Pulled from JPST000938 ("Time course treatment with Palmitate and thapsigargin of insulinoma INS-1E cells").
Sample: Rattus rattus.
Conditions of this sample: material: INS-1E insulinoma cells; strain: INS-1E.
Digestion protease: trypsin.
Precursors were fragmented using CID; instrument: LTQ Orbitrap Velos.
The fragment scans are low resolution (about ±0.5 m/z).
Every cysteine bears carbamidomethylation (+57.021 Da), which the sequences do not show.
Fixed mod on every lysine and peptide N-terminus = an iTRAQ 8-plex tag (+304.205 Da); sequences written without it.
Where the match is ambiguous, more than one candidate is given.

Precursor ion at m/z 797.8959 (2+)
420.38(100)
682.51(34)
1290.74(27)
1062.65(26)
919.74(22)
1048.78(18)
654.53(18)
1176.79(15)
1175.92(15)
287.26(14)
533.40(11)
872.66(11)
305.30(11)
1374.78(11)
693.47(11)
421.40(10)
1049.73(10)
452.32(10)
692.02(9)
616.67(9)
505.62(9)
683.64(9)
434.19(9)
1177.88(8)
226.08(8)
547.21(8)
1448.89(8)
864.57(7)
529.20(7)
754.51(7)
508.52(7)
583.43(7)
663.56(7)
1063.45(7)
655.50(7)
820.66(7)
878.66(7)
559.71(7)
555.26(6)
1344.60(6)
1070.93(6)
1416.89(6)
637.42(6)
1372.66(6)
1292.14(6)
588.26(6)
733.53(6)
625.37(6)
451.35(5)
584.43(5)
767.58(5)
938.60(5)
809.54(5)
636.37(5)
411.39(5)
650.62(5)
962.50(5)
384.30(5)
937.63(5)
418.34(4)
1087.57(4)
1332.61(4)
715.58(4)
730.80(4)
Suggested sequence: DLTGEVEENER
Confidence: 99%
Elemental formula: C58[13C]7H107N18[15N]O27 | Mass error: -1.0 ppm | Cleavages seen: 6 of 10 | Stretches of unproven order: T3-E5, N9-R11
Ion assignments:
287.26  y2-NH3
418.34  y3
420.38  b1
421.40  b1 M+1
505.62  a2
533.40  b2
616.67  b3-H2O
663.56  a4
820.66  b5
919.74  b6
1048.78  b7
1049.73  b7 M+1
1062.65  y9
1063.45  y9 M+1
1175.92  y10